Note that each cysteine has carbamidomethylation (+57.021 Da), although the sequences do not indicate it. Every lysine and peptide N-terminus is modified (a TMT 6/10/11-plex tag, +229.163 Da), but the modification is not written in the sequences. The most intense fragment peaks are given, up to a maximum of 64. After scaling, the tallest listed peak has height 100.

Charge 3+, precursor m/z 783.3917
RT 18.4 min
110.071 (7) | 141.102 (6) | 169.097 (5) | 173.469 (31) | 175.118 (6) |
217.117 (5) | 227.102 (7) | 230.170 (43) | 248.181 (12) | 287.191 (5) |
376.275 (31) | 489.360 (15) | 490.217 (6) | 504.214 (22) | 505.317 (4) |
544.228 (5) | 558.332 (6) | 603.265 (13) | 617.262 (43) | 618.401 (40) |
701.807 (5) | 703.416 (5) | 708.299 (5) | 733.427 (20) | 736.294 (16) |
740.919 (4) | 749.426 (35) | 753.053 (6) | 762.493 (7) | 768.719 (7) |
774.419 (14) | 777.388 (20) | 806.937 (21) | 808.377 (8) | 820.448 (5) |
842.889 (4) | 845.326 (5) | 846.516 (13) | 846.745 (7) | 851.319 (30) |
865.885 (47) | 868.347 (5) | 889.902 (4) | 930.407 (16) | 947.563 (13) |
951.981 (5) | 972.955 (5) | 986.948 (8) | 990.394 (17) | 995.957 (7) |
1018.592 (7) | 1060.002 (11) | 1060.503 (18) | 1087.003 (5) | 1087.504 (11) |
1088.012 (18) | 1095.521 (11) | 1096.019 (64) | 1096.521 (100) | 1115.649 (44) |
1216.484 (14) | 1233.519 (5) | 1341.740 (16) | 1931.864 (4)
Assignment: GCCEDRPEPATLDELK
Estimated confidence: confident
Modified residues: only the fixed ones
Theoretical neutral mass: 2347.1554 Da
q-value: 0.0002
Order not shown by the fragments: C2-E4, P7-E8
Marked peaks: 141.102 is internal PA-CO; 169.097 is internal PA; 227.102 is internal PE; 230.170 is intact tag; 287.191 is b_1; 376.275 is y_1; 489.360 is y_2; 504.214 is b_6 2+; 544.228 is b_7-NH3 2+; 558.332 is y_8 2+; 617.262 is b_8 2+; 618.401 is y_3; 708.299 is a_4; 733.427 is y_4; 736.294 is b_4; 740.919 is y_11-NH3 2+; 749.426 is y_11 2+; 777.388 is p-H2O 3+; 806.937 is y_12 2+; 808.377 is b_12 2+; 846.516 is y_5; 851.319 is b_5; 865.885 is b_13 2+; 930.407 is b_14 2+; 947.563 is y_6; 986.948 is b_15 2+; 990.394 is b_6-NH3; 1018.592 is y_7; 1115.649 is y_8; 1216.484 is b_8-NH3; 1233.519 is b_8; 1341.740 is y_10

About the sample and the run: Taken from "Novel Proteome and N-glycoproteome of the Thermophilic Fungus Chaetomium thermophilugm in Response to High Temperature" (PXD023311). The origin of the sample is Thermochaetoides thermophila. Sample details: strain: CGMCC 3.17990; material: mycelium; medium: CCM medium; time: 3 days growth; temperature: 30, 50 and 55 °C mixed in one TMT set; fraction: 3. Protease for the digest: trypsin. MS/MS on Q Exactive Plus, fragmentation by HCD.